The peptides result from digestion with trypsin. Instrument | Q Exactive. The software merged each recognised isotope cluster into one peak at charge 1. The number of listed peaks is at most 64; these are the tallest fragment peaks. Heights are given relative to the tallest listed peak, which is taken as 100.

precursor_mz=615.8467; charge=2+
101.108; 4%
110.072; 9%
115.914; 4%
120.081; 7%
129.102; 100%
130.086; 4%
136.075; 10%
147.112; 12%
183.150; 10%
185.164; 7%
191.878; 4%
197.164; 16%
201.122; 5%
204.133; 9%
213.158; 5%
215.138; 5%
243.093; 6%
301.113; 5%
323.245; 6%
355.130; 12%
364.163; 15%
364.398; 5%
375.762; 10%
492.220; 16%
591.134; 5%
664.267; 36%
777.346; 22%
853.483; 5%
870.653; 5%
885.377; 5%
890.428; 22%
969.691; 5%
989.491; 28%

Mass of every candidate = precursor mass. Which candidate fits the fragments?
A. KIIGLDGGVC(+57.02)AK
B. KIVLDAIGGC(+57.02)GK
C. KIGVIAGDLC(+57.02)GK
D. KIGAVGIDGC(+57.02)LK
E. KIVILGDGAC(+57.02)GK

(E)
A count of matched b and y ions gives 2 for A, 6 for B, 4 for C, 2 for D and 8 for E.

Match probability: 0.99
Peak annotations: 101.11 is a1 | 129.10 is y1-18 | 130.09 is y1-17 | 147.11 is y1 | 185.16 is internal-IV-28 | 204.13 is y2 | 213.16 is internal-IV | 301.11 is internal-GDGA | 323.25 is b3-18 | 364.16 is y3 | 492.22 is y5 | 664.27 is y7 | 777.35 is y8 | 890.43 is y9 | 989.49 is y10